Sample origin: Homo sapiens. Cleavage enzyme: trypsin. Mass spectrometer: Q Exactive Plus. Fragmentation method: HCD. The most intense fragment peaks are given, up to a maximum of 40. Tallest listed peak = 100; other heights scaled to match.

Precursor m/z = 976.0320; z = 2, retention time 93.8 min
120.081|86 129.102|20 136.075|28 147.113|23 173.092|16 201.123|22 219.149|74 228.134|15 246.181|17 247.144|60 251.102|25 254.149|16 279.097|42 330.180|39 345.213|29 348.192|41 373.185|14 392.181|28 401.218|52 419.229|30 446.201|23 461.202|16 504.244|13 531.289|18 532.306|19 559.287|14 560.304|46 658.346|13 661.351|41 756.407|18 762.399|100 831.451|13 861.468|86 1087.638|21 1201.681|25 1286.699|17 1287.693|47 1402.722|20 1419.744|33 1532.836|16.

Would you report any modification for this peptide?
Affirmative: dioxidation on W6.

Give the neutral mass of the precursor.
Taking the proton mass 1.00728 off the m/z and then multiplying by 2 gives 1950.049 Da.

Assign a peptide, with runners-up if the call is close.
FVTAIW[Dioxidation]NLLVTTGQEVK, probability 90%

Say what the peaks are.
y1	147.113
y2	246.181
y5	560.304
y6	661.351
y7	762.399
y8	861.468
y10	1087.638
y11	1201.681
y12	1419.744
y13	1532.836
b2	247.144
b3	348.192
b4	419.229
y1-H2O	129.102
y12-NH3	1402.722
b3-H2O	330.180
b4-H2O	401.218
a2	219.149
internal TA	173.092
internal VT	201.123
internal NL	228.134
internal IW[Dioxidation]N	446.201
internal TAIW[Dioxidation]	504.244
internal IW[Dioxidation]NL	559.287
imm. F	120.081

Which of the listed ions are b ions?
b2, b3 and b4.